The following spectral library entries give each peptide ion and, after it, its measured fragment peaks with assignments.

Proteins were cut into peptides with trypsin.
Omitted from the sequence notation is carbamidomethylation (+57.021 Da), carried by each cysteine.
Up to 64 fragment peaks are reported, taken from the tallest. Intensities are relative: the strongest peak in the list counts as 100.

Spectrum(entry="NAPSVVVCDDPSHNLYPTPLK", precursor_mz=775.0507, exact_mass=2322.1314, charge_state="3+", m_z=[161.099, 167.082, 171.113, 171.149, 183.149, 185.092, 186.087, 199.107, 199.144, 211.144, 238.156, 256.166, 260.106, 260.196, 263.112, 266.149, 283.140, 284.160, 286.177, 353.146, 355.234, 357.249, 365.180, 383.228, 391.092, 403.024, 409.243, 428.975, 436.198, 437.200, 454.303, 465.288, 482.297, 490.161, 500.163, 537.340, 555.350, 568.315, 620.320, 712.342, 718.412, 730.412, 872.388, 945.540, 1078.412, 1082.596, 1102.417, 1202.501, 1266.681, 1301.544, 1381.678, 1496.740, 1583.737, 1584.729, 1657.753, 1756.874], abundance=[3, 44, 4, 9, 20, 54, 43, 4, 10, 8, 8, 5, 4, 5, 4, 64, 9, 70, 9, 5, 31, 100, 6, 62, 23, 5, 5, 5, 5, 5, 6, 5, 6, 8, 5, 21, 58, 5, 5, 6, 23, 34, 21, 22, 6, 6, 7, 7, 39, 6, 8, 9, 9, 16, 8, 8], ann=["", "", "", "", "", "", "b2", "", "", "", "", "", "", "y2", "", "internal PSV-18", "b3", "internal PSV", "internal SVV", "b4-17", "", "y3", "", "internal PSVV", "internal CDD", "", "internal PTPL", "", "", "", "", "", "internal PSVVV", "internal VCDD", "", "y5-18", "y5", "", "", "internal PSHNLY", "y6", "", "", "y8", "", "y9", "", "", "y11", "", "", "y13", "", "", "", ""])
ID confidence: 0.99